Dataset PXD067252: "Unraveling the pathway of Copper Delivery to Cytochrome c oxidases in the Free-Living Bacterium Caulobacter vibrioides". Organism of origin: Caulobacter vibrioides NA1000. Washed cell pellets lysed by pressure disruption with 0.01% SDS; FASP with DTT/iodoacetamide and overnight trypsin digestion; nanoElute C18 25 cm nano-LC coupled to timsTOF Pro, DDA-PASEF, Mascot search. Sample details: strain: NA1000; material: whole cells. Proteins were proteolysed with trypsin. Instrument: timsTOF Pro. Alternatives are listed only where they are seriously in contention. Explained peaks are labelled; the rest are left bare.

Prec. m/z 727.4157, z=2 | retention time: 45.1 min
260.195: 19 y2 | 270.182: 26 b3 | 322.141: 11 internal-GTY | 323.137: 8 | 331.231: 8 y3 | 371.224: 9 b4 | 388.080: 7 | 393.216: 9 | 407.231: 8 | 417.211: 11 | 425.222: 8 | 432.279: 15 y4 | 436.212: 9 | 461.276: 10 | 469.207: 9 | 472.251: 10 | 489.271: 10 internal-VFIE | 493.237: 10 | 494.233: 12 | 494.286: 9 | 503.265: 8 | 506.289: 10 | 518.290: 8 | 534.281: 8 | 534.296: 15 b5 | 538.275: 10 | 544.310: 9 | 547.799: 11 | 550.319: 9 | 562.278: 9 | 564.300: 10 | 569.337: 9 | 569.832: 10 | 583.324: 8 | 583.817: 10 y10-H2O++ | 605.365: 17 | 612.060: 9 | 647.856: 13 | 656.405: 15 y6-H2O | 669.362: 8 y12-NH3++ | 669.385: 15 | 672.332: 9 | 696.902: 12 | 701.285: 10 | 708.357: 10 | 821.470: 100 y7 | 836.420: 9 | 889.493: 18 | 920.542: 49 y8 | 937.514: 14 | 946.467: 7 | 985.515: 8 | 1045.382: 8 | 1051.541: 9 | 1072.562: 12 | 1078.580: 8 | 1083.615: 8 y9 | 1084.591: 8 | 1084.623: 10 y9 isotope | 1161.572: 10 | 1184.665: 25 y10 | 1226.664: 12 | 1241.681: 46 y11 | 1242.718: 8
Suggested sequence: VLGTYVFIETALK (confidence 99%)
Modifications: none
Chemical formula: C70H112N14O19
Monoisotopic mass: 1452.8228 Da
Precursor error: -4.1 ppm
Share of listed intensity explained: 45%
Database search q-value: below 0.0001
Protein: Peptidase, M14 family (CCNA_00313, A0A0H3C5L8)
Organism: Caulobacter vibrioides
Residues the ladder does not order: V1-L2, F7-E9, L12-K13